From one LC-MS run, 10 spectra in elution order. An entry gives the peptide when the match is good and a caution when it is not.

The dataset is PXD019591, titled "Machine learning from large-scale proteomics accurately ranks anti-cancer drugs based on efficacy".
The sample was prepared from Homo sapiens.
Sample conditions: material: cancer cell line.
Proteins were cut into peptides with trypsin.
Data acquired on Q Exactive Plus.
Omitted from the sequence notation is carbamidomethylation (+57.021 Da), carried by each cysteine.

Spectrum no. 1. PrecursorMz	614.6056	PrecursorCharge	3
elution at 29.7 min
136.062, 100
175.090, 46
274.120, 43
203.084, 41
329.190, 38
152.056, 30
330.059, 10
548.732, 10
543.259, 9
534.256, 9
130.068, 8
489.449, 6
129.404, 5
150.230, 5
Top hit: MAAAGGTVS[Phospho]GPSSACKPGR, probability 20%; else MAAAGGTVSGPSS[Phospho]ACKPGR, probability 15%; else MAAAGGTVSGPS[Phospho]SACKPGR, probability 15%; else MAAAGGT[Phospho]VSGPSSACKPGR, probability 5%
The site of the modification is ambiguous.
Peak assignments (first sequence):
a2: 175.09
b3: 274.12
b2: 203.08
y3: 329.19
y11-H3PO4^2: 543.26

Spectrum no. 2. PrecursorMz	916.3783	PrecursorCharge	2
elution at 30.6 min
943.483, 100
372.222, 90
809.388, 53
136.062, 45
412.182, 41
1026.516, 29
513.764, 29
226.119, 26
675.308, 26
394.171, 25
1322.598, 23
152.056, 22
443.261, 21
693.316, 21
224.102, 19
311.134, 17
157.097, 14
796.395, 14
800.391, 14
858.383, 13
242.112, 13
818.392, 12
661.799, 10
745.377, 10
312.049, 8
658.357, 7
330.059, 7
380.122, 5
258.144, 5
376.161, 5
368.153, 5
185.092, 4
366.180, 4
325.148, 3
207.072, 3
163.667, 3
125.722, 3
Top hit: SPGS[Phospho]TPTT[Phospho]PTSSQAPQK, probability 65%; else SPGST[Phospho]PTT[Phospho]PTSSQAPQK, probability 30%; else S[Phospho]PGSTPTT[Phospho]PTSSQAPQK, probability 5%
The site of the modification is ambiguous.
Peak assignments (first sequence):
y9: 943.48
y3: 372.22
b5-H3PO4: 412.18
y10-H3PO4: 1026.52
y10-H3PO4^2: 513.76
int(PQ): 226.12
y12: 1322.60
y4: 443.26
b3-H2O: 224.10
b4-H3PO4: 311.13
a2: 157.10
b3: 242.11
y12^2: 661.80
y7: 745.38
y6: 658.36
int(PTT[Phospho]): 380.12
y2-NH3: 258.14
b2: 185.09

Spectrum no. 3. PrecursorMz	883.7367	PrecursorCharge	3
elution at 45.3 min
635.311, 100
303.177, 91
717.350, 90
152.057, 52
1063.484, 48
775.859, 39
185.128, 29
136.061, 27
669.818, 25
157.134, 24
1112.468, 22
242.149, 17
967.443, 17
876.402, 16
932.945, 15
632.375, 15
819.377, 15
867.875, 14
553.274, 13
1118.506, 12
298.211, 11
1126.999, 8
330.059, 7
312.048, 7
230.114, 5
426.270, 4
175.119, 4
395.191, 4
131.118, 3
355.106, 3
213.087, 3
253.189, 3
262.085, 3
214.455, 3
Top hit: ALIQTCLNSPDS[Phospho]PPRSDPTTDQR, probability 99%
Peak assignments:
y11^2: 635.31
y2: 303.18
y6: 717.35
y19-H3PO4^2: 1063.48
y14-H3PO4^2: 775.86
b2: 185.13
y12-H3PO4^2: 669.82
a2: 157.13
y19^2: 1112.47
int(IQ): 242.15
y16-H3PO4^2: 876.40
y17-H3PO4^2: 932.95
y15-H3PO4^2: 819.38
int(PPRSD): 553.27
b3: 298.21
int(QT): 230.11
b4: 426.27
y1: 175.12
int(PD): 213.09
int(TC): 262.09

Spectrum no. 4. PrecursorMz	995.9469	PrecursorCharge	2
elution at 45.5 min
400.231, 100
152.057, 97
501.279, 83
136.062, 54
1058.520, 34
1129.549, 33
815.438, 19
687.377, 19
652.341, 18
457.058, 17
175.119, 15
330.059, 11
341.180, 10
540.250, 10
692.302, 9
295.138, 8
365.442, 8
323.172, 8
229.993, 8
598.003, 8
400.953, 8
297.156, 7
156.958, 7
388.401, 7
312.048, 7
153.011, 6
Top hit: [Gln->pyro-Glu]-QGSITS[Phospho]PQANEQSVTPQR, probability 60%; else [Gln->pyro-Glu]-QGSIT[Phospho]SPQANEQSVTPQR, probability 25%
The site of the modification is ambiguous.
Peak assignments (first sequence):
y3: 400.23
y4: 501.28
y9: 1058.52
y7: 815.44
y6: 687.38
y1: 175.12
int(PQA): 297.16

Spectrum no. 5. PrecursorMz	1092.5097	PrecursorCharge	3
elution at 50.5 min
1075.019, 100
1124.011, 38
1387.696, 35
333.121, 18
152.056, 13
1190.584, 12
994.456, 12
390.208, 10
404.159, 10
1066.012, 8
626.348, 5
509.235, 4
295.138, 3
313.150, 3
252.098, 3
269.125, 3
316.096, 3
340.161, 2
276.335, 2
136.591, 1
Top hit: M[Oxidation]GQAPSQSLLPPAQDQPRS[Phospho]PVPSAFSDQSR, probability 60%
Peak assignments:
y20-H3PO4^2: 1075.02
y20^2: 1124.01
y26-H3PO4^2: 1387.70
b3: 333.12
y11: 1190.58
y9: 994.46
y3: 390.21
b4: 404.16
int(PSQSLL): 626.35
int(PPAQD): 509.24
int(PSQ-H2O): 295.14
int(PSQ): 313.15
b3-CH4SO: 269.13
b3-NH3: 316.10
b4-CH4SO: 340.16

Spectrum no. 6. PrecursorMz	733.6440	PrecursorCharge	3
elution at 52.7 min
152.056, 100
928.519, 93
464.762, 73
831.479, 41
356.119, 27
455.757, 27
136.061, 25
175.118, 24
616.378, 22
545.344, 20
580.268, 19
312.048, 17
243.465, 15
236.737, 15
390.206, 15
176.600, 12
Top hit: EMS[Phospho]PS[Phospho]PPAAQDPGGTALVSAR, probability 90%
Peak assignments:
y10: 928.52
y10^2: 464.76
y9: 831.48
y10-H2O^2: 455.76
y1: 175.12
y6: 616.38
y5: 545.34
int(PPAAQD): 580.27

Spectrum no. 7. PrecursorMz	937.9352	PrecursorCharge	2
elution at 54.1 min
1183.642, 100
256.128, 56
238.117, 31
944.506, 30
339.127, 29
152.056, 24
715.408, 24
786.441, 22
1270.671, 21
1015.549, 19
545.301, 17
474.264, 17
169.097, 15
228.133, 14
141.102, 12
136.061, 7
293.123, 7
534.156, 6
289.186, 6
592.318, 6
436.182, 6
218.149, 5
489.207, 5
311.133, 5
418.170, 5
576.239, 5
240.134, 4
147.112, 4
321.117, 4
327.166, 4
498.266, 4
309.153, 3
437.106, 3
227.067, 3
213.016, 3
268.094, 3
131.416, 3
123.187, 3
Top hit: [Gln->pyro-Glu]-QSS[Phospho]APASPAASAAGLAGQAAK, probability 70%; else [Gln->pyro-Glu]-QS[Phospho]SAPASPAASAAGLAGQAAK, probability 30%
The site of the modification is ambiguous.
Peak assignments (first sequence):
y14: 1183.64
int(PAS): 256.13
int(PAS-H2O): 238.12
y11: 944.51
b4-H3PO4: 339.13
y8: 715.41
y9: 786.44
y15: 1270.67
y12: 1015.55
y6: 545.30
y5: 474.26
int(AP): 169.10
int(AP-CO): 141.10
b5: 534.16
y3: 289.19
y14^2: 592.32
b5-H3PO4: 436.18
y2: 218.15
int(APA): 240.13
y1: 147.11
int(APAS): 327.17
b4: 437.11
b3-H3PO4: 268.09

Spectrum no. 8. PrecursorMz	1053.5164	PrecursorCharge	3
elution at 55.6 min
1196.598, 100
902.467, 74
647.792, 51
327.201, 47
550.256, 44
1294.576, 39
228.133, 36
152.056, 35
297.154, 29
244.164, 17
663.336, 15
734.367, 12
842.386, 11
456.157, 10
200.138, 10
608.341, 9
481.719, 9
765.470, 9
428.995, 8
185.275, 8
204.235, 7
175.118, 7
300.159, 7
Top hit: NLVPTTPGESTAPAQVSTLPQS[Phospho]PAALSSSNR, probability 90%
Peak assignments:
y12-H3PO4: 1196.60
y9: 902.47
y12^2: 647.79
b3: 327.20
y5: 550.26
y12: 1294.58
b2: 228.13
int(PAQ): 297.15
y6: 663.34
a2: 200.14
b6-H2O: 608.34
y1: 175.12

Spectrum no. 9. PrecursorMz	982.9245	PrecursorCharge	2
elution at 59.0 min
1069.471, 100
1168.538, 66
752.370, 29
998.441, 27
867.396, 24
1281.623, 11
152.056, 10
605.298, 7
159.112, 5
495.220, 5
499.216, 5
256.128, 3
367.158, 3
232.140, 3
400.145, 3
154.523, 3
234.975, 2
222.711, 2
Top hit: SVS[Phospho]ENSLVAMDFSGQTGR, probability 55%; else S[Phospho]VSENSLVAMDFSGQTGR, probability 40%
The site of the modification is ambiguous.
Peak assignments (first sequence):
y10: 1069.47
y11: 1168.54
y7: 752.37
y9: 998.44
y8: 867.40
y12: 1281.62
y6: 605.30
a2: 159.11
b5-H3PO4: 499.22
b3-H3PO4: 256.13
y2: 232.14

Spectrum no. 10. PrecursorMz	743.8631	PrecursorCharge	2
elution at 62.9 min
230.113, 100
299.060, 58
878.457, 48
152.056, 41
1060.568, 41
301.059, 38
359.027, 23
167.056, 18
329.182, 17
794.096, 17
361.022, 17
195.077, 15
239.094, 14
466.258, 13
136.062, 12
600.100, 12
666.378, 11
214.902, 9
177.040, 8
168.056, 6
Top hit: TQVLS[Phospho]PDSLFTAK, probability 90%
Peak assignments:
b2: 230.11
y8: 878.46
y10-H3PO4: 1060.57
b3: 329.18
y4: 466.26
y6: 666.38